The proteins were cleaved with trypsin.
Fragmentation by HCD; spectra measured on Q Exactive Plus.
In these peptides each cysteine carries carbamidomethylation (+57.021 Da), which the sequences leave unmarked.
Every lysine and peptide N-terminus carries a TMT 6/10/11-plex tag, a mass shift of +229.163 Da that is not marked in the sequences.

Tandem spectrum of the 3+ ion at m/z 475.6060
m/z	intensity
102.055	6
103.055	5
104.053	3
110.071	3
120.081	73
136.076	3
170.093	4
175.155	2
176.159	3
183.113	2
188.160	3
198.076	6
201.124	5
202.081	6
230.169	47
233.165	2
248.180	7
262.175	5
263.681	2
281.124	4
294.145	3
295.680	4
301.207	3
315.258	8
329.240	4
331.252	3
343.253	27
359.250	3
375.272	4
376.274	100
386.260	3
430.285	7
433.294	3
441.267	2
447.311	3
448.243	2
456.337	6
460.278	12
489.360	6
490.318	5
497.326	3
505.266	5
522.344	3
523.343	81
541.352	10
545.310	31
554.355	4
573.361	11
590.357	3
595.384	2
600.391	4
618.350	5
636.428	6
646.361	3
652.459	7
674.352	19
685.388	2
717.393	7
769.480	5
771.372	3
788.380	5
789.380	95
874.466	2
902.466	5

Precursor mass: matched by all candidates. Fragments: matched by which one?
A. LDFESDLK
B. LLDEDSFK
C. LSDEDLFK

C fits best. Totals of matched b and y ions: 3 for A, 6 for B and 10 for C.

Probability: 0.99
Peak identities: 376.274 -> y1; 523.343 -> y2; 262.175 -> y2++; 636.428 -> y3; 343.253 -> b1; 430.285 -> b2; 545.310 -> b3; 674.352 -> b4; 789.380 -> b5; 902.466 -> b6; 359.250 -> y1-NH3; 771.372 -> b5-H2O; 315.258 -> a1; 646.361 -> a4; 874.466 -> a6; 102.055 -> imm E; 120.081 -> imm F; 230.169 -> tag ion